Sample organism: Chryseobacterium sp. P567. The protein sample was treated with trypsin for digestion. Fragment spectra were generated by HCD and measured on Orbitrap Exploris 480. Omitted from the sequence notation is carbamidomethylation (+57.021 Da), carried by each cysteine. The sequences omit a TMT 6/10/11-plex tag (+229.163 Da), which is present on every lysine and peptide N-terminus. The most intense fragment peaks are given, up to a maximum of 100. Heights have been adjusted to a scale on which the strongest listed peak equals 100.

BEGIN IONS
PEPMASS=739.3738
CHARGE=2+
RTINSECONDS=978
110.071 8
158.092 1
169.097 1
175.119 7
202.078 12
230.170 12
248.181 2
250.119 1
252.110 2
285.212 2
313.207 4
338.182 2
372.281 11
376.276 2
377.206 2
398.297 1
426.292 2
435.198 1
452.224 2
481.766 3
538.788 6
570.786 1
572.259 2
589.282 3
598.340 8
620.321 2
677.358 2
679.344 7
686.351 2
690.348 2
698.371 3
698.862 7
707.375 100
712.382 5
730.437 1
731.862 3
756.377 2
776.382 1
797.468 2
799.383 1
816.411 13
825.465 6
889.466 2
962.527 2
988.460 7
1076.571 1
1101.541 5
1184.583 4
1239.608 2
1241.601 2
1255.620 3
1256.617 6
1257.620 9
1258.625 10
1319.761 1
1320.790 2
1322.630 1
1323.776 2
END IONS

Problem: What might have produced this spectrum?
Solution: M[+15.9949]IGDNIHNYR (99%)

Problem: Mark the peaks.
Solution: 175.119 -> y1; 338.182 -> y2; 452.224 -> y3; 589.282 -> y4; 816.411 -> y6; 988.460 -> y8; 1101.541 -> y9; 377.206 -> b1; 776.382 -> b5; 889.466 -> b6; 570.786 -> b8^2; 158.092 -> y1-NH3; 435.198 -> y3-NH3; 572.259 -> y4-NH3; 799.383 -> y6-NH3; 426.292 -> b2-CH4SO; 598.340 -> b4-CH4SO; 712.382 -> b5-CH4SO; 825.465 -> b6-CH4SO; 962.527 -> b7-CH4SO; 1076.571 -> b8-CH4SO; 707.375 -> precursor-CH4SO^2; 110.071 -> Imm-H; 230.170 -> tag ion

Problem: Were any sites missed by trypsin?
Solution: Count: 0.